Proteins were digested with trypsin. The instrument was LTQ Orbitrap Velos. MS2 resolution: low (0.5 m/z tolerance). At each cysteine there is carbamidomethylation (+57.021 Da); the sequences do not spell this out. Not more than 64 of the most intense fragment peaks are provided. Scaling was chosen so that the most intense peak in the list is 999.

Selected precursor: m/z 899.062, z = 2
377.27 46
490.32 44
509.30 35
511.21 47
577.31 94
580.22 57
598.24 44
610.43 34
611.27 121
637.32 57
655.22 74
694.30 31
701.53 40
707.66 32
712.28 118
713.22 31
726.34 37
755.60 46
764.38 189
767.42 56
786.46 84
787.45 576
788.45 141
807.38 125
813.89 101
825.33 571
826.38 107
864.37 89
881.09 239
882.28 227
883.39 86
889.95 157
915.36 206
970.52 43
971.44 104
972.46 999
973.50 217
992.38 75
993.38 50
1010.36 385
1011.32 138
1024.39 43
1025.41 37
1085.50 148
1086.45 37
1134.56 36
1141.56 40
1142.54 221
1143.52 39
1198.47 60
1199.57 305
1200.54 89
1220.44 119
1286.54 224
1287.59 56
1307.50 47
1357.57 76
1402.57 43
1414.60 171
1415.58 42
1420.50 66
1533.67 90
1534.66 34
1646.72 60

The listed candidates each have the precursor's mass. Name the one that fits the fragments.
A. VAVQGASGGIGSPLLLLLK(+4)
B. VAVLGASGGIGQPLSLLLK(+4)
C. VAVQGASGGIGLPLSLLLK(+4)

B fits best. Matched b and y ions stand at 8 for A, 27 for B and 12 for C.

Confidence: 0.99
Matched peaks: 377.27 (y3); 490.32 (y4); 511.21 (b6); 577.31 (y5); 580.22 (b7-H2O); 598.24 (b7); 637.32 (b8-H2O); 655.22 (b8); 694.30 (b9-H2O); 707.66 (y15 2+); 712.28 (b9); 713.22 (b9 13C); 764.38 (y16 2+); 787.45 (y7); 788.45 (y7 13C); 807.38 (b10-H2O); 813.89 (y17 2+); 825.33 (b10); 826.38 (b10 13C); 864.37 (b11-H2O); 889.95 (precursor-H2O 2+); 915.36 (y8); 972.46 (y9); 973.50 (y9 13C); 992.38 (b12-H2O); 1010.36 (b12); 1011.32 (b12 13C); 1085.50 (y10); 1086.45 (y10 13C); 1142.54 (y11); 1143.52 (y11 13C); 1199.57 (y12); 1200.54 (y12 13C); 1220.44 (b14); 1286.54 (y13); 1287.59 (y13 13C); 1307.50 (b15); 1357.57 (y14); 1402.57 (b16-H2O); 1414.60 (y15); 1415.58 (y15 13C); 1420.50 (b16); 1533.67 (b17); 1534.66 (b17 13C); 1646.72 (b18)